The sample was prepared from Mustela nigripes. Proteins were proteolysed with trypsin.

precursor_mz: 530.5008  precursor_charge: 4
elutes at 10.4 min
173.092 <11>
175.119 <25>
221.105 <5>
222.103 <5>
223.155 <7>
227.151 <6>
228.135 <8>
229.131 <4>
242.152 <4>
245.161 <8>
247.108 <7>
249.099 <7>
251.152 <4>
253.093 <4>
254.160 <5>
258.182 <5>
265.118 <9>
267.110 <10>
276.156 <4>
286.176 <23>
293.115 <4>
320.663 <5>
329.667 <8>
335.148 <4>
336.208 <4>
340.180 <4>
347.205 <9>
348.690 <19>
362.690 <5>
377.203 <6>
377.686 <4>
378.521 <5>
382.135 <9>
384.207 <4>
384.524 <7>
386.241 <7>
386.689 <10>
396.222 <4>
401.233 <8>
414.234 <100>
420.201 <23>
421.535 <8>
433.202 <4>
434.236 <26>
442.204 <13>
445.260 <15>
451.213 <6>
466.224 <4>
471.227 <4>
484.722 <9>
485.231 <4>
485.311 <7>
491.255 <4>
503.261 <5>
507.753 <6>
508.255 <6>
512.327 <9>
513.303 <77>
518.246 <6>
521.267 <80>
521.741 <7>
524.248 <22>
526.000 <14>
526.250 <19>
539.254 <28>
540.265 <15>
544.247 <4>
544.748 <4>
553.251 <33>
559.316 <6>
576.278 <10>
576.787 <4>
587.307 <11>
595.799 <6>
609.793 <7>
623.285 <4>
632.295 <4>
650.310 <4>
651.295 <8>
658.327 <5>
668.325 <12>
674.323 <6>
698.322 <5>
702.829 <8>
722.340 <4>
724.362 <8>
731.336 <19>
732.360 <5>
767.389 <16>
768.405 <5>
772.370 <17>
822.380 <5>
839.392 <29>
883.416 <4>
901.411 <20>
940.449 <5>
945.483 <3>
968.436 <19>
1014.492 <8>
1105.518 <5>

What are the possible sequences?
- RPFWHDEHIEGGHSSTAR	firm

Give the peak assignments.
internal-TA (173.09), y_1+ (175.12), internal-HI-CO (223.16), y_2-NH3+ (229.13), internal-EH-H2O (249.10), internal-HI (251.15), internal-HD (253.09), b_2+ (254.16), internal-EH (267.11), y_6-H2O++ (320.66), y_6++ (329.67), y_3+ (347.21), b_5++ (362.69), y_8-H2O++ (377.69), internal-HDE (382.14), b_3-NH3+ (384.21), y_11+++ (384.52), y_8++ (386.69), b_3+ (401.23), b_6++ (420.20), y_4+ (434.24), y_9-H2O++ (442.20), y_9++ (451.21), b_7++ (484.72), y_5-H2O+ (503.26), y_10++ (507.75), y_10++ isotope (508.26), y_5+ (521.27), precursor-H2O++++ (526.00), precursor-NH3++++ (526.25), b_8-H2O++ (544.25), b_8-H2O++ isotope (544.75), b_8++ (553.25), a_4+ (559.32), y_11++ (576.28), b_4+ (587.31), b_9++ (609.79), y_12-NH3++ (632.30), y_6+ (658.33), b_10++ (674.32), y_13++ (698.32), b_11++ (702.83), b_12-H2O++ (722.34), b_5+ (724.36), b_12++ (731.34), y_8+ (772.37), b_6-NH3+ (822.38), b_6+ (839.39), y_9+ (901.41), a_7+ (940.45), b_7+ (968.44), y_10+ (1014.49)

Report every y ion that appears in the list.
y1, y3, y4, y5, y6, y8, y9, y10, y11 and y13.